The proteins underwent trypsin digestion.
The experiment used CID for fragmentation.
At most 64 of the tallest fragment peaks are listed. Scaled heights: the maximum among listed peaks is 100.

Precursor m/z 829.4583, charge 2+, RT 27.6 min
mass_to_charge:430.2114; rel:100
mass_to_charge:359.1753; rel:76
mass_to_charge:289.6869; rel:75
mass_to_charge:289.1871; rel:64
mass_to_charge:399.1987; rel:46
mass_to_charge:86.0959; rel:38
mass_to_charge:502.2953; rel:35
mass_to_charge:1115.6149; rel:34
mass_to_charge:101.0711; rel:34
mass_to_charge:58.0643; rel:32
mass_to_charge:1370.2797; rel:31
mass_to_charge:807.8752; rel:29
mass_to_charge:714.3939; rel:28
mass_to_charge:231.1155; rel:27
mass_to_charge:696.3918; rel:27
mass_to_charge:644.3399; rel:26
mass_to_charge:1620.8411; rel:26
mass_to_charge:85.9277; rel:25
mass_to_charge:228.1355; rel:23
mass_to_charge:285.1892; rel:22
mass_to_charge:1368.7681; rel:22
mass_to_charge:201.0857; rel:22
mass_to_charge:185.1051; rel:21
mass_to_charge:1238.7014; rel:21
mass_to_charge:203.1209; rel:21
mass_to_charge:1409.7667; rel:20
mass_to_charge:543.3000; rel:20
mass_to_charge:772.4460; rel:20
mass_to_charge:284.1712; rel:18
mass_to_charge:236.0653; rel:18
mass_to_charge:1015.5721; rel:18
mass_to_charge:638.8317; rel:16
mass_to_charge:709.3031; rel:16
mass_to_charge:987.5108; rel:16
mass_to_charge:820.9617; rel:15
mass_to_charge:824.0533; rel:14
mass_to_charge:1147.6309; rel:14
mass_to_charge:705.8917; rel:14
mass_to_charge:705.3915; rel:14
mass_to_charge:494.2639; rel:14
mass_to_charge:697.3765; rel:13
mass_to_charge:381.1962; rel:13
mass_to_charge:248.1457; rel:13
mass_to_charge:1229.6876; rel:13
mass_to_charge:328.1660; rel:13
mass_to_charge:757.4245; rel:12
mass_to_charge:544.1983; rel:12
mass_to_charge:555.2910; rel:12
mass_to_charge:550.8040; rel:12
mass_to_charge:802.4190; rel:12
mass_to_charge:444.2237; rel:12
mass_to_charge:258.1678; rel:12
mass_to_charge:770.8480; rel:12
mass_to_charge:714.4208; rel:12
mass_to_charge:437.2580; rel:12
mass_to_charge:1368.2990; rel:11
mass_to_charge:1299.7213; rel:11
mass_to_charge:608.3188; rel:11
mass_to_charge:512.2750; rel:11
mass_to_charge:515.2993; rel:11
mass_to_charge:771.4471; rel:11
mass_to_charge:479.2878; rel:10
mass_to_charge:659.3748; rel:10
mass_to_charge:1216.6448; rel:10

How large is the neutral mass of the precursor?
The m/z less the proton mass (1.00728), all multiplied by 2, is 1656.902 Da.

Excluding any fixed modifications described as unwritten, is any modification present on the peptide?
Yes, the peptide is modified: deamidation on N12.

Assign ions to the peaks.
284.1712 = y2, 399.1987 = y3, 512.2750 = y4, 772.4460 = y6, 1115.6149 = y9, 1299.7213 = y11, 714.3939 = y12++, 231.1155 = b2, 359.1753 = b3, 430.2114 = b4, 543.3000 = b5, 644.3399 = b6, 757.4245 = b7, 1409.7667 = y12-H2O, 705.3915 = y12-H2O++, 705.8917 = y12-NH3++, 203.1209 = a2, 515.2993 = a5, 86.0959 = immonium L/I, 101.0711 = immonium Q

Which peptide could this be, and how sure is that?
MVQAITLEIFLN(deam)HK
Estimated confidence: 0.95

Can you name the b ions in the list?
b2, b3, b4, b5, b6 and b7.

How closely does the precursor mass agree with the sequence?
m/z (calc) = 829.4527; error = +6.7 ppm.

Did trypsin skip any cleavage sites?
Missed cleavages: none.